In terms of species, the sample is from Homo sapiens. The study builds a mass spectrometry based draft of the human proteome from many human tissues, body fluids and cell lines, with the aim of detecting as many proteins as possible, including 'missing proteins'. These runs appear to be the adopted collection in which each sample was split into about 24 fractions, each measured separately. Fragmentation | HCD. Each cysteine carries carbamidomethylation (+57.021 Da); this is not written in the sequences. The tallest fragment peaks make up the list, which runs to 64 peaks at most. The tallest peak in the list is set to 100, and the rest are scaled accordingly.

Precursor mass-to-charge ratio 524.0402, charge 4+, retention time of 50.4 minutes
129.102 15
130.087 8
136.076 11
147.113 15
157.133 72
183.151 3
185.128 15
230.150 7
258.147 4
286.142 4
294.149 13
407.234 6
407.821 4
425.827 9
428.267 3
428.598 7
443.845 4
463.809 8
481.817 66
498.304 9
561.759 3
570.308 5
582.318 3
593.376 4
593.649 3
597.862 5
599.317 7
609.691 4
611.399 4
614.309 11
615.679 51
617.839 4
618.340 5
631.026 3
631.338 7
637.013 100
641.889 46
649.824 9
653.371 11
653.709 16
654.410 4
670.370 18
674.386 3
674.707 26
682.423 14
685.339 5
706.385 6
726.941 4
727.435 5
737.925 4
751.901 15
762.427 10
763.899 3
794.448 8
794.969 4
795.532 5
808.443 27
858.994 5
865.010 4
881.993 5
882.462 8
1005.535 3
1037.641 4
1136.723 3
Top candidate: AILRLDLAGRDLTDYLM[Oxidation]K
Confidence: 99%
Mods: oxidation on M17 | Elemental formula: C92H157N25O28S | Calculated monoisotopic mass: 2092.1351 Da | Precursor error: -1.6 ppm | Intensity explained: 45% | Cleavages seen: 10 of 17
Peak annotations:
129.102 15 y1-18
130.087 8 y1-17
136.076 11 imm. Y
147.113 15 y1
157.133 72 a2
183.151 3 ?
185.128 15 b2
230.150 7 y2-64
258.147 4 ?
286.142 4 ?
294.149 13 y2
407.234 6 y3
407.821 4 ?
425.827 9 ?
428.267 3 ?
428.598 7 ?
443.845 4 ?
463.809 8 ?
481.817 66 ?
498.304 9 LRLD internal
561.759 3 ?
570.308 5 ?
582.318 3 ?
593.376 4 ?
593.649 3 ?
597.862 5 ?
599.317 7 y15(3+)
609.691 4 ?
611.399 4 ?
614.309 11 y10(2+)
615.679 51 ?
617.839 4 ?
618.340 5 ?
631.026 3 ?
631.338 7 ?
637.013 100 y16(3+)
641.889 46 ?
649.824 9 y11(2+)
653.371 11 ?
653.709 16 ?
654.410 4 ?
670.370 18 ?
674.386 3 ?
674.707 26 y17(3+)
682.423 14 b6
685.339 5 ?
706.385 6 ?
726.941 4 ?
727.435 5 ?
737.925 4 ?
751.901 15 ?
762.427 10 b14(2+)
763.899 3 ?
794.448 8 ?
794.969 4 ?
795.532 5 ?
808.443 27 ?
858.994 5 ?
865.010 4 ?
881.993 5 ?
882.462 8 ?
1005.535 3 ?
1037.641 4 ?
1136.723 3 ?